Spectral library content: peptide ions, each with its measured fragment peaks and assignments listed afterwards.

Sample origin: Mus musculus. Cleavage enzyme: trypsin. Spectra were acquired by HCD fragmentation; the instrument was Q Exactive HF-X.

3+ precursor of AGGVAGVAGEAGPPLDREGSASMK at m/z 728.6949
169.097; 7
175.119; 10
183.112; 6
186.087; 31 "b3"
186.123; 7
197.129; 6
214.118; 9 "int GGV"
228.134; 13 "int GVA"
240.133; 11
257.124; 15
257.159; 64 "a4"
285.155; 39 "b4"
311.171; 15
328.197; 23 "a5"
339.203; 8
356.191; 16 "b5"
365.184; 10 "y3"
385.220; 16 "a6"
410.242; 8
413.209; 18 "b6"
451.246; 17
467.255; 5
484.293; 12
512.284; 10 "b7"
555.317; 3
557.276; 4
565.308; 5 "b8-18"
580.274; 5 "y6"
583.319; 4 "b8"
644.321; 26 "y12(2+)"
665.323; 19
672.831; 26 "y13(2+)"
708.347; 28 "y14(2+)"
801.383; 63 "y16(2+)"
836.900; 100 "y17(2+)"
914.945; 82 "y19(2+)"
950.464; 85 "y20(2+)"
1009.412; 6
1028.485; 3
1044.502; 4
1108.494; 6
1109.481; 3
1110.503; 2
1190.585; 9 "y11"
1269.587; 3
1271.617; 2
1287.632; 17 "y12"
1309.609; 2
1344.654; 15 "y13"
1346.639; 4
1354.717; 2
1395.615; 3
1415.692; 8 "y14"
1417.684; 2
1464.695; 2
1526.661; 2
1544.728; 1 "y15"
1545.715; 2
1601.729; 3
Match confidence: 99%

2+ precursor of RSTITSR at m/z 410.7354
60.057; 35
70.066; 88
74.061; 19 "Imm-T"
84.045; 10
84.082; 33
86.097; 16 "Imm-L/I"
104.054; 19
112.088; 31 "Imm-R-17"
129.103; 70
157.109; 23 "y1-18"
158.093; 35 "y1-17"
175.120; 99 "y1"
215.133; 10
215.157; 13
227.114; 9 "b2-17"
244.140; 5 "b2"
244.166; 6
245.124; 16 "y2-17"
323.163; 14
346.182; 12
380.211; 11
388.723; 28
393.219; 11
402.224; 100 "precursor-17(2+)"
515.292; 6
525.292; 6
537.332; 6
542.313; 5
559.321; 13 "b5"
577.334; 13 "y5"
618.360; 9 "a6"
646.354; 21 "b6"
664.365; 31 "y6"
688.350; 7
761.418; 13
Match confidence: 95%

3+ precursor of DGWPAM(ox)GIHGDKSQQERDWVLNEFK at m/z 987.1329
214.535; 6
216.096; 5
244.091; 2 "int NE"
276.173; 3 "y2-18"
294.181; 34 "y2"
316.132; 8 "int PAM(ox)"
341.124; 5 "b3-18"
345.141; 11
359.135; 19 "b3"
373.153; 5 "int PAM(ox)G"
405.213; 5 "y3-18"
422.240; 2
423.224; 4 "y3"
456.187; 6 "b4"
458.239; 6
486.236; 6 "int PAM(ox)GI"
520.246; 2 "y4-17"
527.232; 2 "b5"
537.266; 11 "y4"
559.299; 2
595.299; 1 "y9-17(2+)"
603.820; 3 "y9(2+)"
623.296; 4 "int PAM(ox)GIH"
650.353; 9 "y5"
674.267; 3 "b6"
680.340; 3
765.908; 4
770.030; 3
790.391; 3
795.345; 4
846.424; 53
867.761; 100 "y22(3+)"
966.139; 45
1050.506; 7 "y8"
1058.514; 36 "y17(2+)"
1090.524; 6
1143.574; 26 "y19(2+)"
1154.549; 16
1155.537; 13 "b20(2+)"
1252.605; 11 "y21(2+)"
1269.129; 32 "y22-64(2+)"
1301.136; 38 "y22(2+)"
1333.611; 13 "b23(2+)"
1407.160; 3 "b24(2+)"
1429.685; 2
1529.799; 3
1530.804; 4
1678.821; 2 "y13"
1806.911; 3 "y14"
1978.953; 2 "y16"
Match confidence: 99%

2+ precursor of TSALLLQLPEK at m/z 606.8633
84.045; 7 "Imm-E-18"
84.081; 12 "Imm-K-17"
86.097; 60 "Imm-L/I"
87.056; 3
91.055; 3
120.081; 58
129.102; 17 "y1-18"
136.076; 100
171.076; 23 "b2-18"
175.119; 21
185.165; 13
213.160; 8
242.113; 24 "b3-18"
249.123; 9
260.124; 16 "b3"
265.118; 29
293.113; 8
300.305; 7
355.195; 4 "b4-18"
355.234; 5 "int LLQ"
362.208; 4
373.208; 36 "b4"
403.232; 1
435.270; 5
449.287; 1
468.282; 2 "b5-18"
477.794; 3
486.291; 9 "b5"
522.304; 17
528.275; 2
551.330; 3
589.254; 6
596.332; 3 "y5-18"
614.347; 6 "y5"
623.351; 20
727.436; 17 "b7"
759.392; 7
764.890; 36
770.416; 5
827.441; 14
829.412; 15
840.519; 16 "b8"
881.335; 7
940.528; 3
953.600; 5 "y8"
994.460; 2
1001.522; 6
1024.641; 3 "y9"
1051.462; 8
1170.599; 2
Match confidence: 99%

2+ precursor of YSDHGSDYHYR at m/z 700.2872
110.072; 23 "Imm-H"
129.102; 41
130.086; 10
136.076; 15 "Imm-Y"
147.113; 24
175.119; 21 "y1"
200.103; 7
215.081; 12
223.108; 6 "a2"
253.093; 6
255.145; 6
278.153; 19
314.116; 3
338.183; 7 "y2"
355.200; 5
389.188; 6
409.495; 3
418.198; 3
444.714; 3
468.776; 3
475.195; 10 "a4"
488.235; 18
503.186; 7 "b4"
508.731; 4
517.723; 24 "y8(2+)"
575.234; 5 "y9(2+)"
598.284; 4
671.586; 38
671.839; 36
675.843; 63
676.092; 100
676.343; 80
731.298; 11
803.384; 7
840.362; 7 "y6"
852.412; 8
858.426; 7
897.383; 34 "y7"
908.421; 6
940.416; 7
1034.441; 7 "y8"
1035.431; 4
1102.558; 4
1104.560; 3
Match confidence: 99%